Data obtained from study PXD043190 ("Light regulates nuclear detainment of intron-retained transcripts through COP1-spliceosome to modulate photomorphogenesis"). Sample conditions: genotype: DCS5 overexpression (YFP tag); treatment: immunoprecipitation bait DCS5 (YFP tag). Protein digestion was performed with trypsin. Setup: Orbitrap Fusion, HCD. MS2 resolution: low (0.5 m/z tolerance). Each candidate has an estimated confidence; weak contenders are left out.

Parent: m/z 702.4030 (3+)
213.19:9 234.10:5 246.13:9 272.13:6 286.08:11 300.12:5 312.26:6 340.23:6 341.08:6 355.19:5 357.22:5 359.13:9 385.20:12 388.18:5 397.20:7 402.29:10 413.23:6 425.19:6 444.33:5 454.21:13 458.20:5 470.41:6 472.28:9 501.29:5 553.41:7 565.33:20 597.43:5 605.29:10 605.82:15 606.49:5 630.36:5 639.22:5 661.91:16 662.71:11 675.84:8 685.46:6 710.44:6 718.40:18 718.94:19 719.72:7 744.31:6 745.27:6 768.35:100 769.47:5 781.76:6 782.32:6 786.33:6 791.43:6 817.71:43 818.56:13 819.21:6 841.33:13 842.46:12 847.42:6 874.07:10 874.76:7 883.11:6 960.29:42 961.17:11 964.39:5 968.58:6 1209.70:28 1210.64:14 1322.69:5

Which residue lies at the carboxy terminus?
Residue: lysine (K).

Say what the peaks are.
- y2+, 246.13
- y4+, 402.29
- y7+, 685.46
- y12+, 1209.70
- y12++, 605.82
- y13+, 1322.69
- y14++, 718.40
- y15++, 768.35
- y16++, 817.71
- y17++, 874.07
- y19++, 960.29
- b4+, 359.13
- b5+, 472.28
- y4-NH3+, 385.20
- b4-H2O+, 341.08
- b5-H2O+, 454.21
- b6-H2O+, 553.41
- y12+ isotope, 1210.64

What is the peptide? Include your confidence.
1. SVGDLVVILPGDRVPADGVVK (secure, 99%)

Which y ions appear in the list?
y2, y4, y7, y12, y13, y14, y15, y16, y17 and y19.